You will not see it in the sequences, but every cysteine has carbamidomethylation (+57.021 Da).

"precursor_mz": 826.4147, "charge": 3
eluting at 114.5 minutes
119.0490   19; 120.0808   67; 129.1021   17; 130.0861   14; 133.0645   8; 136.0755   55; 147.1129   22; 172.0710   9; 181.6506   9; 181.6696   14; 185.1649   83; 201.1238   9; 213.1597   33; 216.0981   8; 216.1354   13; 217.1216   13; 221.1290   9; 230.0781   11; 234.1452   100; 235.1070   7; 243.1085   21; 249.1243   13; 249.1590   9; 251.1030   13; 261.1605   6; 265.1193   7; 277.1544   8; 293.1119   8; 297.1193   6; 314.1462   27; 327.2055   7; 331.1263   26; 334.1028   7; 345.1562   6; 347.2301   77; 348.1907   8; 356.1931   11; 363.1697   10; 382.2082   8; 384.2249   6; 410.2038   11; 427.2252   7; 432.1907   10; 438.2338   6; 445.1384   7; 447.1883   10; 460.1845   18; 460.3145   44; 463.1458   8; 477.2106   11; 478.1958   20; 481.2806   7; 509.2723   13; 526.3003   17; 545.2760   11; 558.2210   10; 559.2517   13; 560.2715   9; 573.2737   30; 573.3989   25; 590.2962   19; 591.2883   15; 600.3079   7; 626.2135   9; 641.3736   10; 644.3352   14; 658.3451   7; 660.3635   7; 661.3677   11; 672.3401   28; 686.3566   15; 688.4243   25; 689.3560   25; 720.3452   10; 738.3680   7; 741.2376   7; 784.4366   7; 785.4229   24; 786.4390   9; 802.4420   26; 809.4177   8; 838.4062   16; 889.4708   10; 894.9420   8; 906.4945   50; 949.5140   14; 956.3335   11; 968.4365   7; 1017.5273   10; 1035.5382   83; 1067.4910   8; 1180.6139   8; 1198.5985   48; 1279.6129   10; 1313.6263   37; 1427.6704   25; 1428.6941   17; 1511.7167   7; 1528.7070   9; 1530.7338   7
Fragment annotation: 147.1129 y1; 234.1452 y2; 347.2301 y3; 460.3145 y4; 573.3989 y5; 688.4243 y6; 906.4945 y7; 1035.5382 y8; 1198.5985 y9; 1313.6263 y10; 1427.6704 y11; 1528.7070 y12; 838.4062 y13++; 894.9420 y14++; 213.1597 b2; 327.2055 b3; 384.2249 b4; 526.3003 b6; 689.3560 b7; 802.4420 b8; 949.5140 b9; 129.1021 y1-H2O; 130.0861 y1-NH3; 216.1354 y2-H2O; 217.1216 y2-NH3; 889.4708 y7-NH3; 1017.5273 y8-H2O; 591.2883 y9-NH3++; 438.2338 b5-NH3; 509.2723 b6-NH3; 672.3401 b7-NH3; 784.4366 b8-H2O; 785.4229 b8-NH3; 185.1649 a2; 661.3677 a7; 172.0710 NG internal; 201.1238 LS internal; 216.0981 TN internal; 221.1290 FT-CO internal; 230.0781 ND internal; 235.1070 AY internal; 243.1085 NGA internal; 249.1243 FT internal; 249.1590 YL-CO internal; 261.1605 LF internal; 265.1193 YE-CO internal; 277.1544 YL internal; 293.1119 YE internal; 314.1462 NGAA internal; 331.1263 TND internal; 334.1028 W(+31.99)D internal; 345.1562 FTN-H2O internal; 348.1907 AYL internal; 363.1697 FTN internal; 445.1384 EW(+31.99)D-H2O internal; 447.1883 W(+31.99)DL internal; 463.1458 EW(+31.99)D internal; 478.1958 FTND internal; 560.2715 W(+31.99)DLL internal; 626.2135 DYEW(+31.99) internal; 120.0808 F immonium; 136.0755 Y immonium
Match: LVNGAAYLFTNDYEW(+31.99)DLLLSK
Estimated confidence: 0.90
Not ruled out: n/a
Molecular formula: C115H169N25O36; Calculated monoisotopic mass: 2476.2162 Da; Error: +2.4 ppm; From protein: Adenosine kinase (adoK, P9WID5); Neutral mass: 2476.222 Da

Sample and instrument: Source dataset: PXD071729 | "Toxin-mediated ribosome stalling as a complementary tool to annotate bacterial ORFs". Sample: Mycobacterium tuberculosis H37Rv. Proteolytic enzyme: trypsin. Data acquired on Orbitrap Eclipse.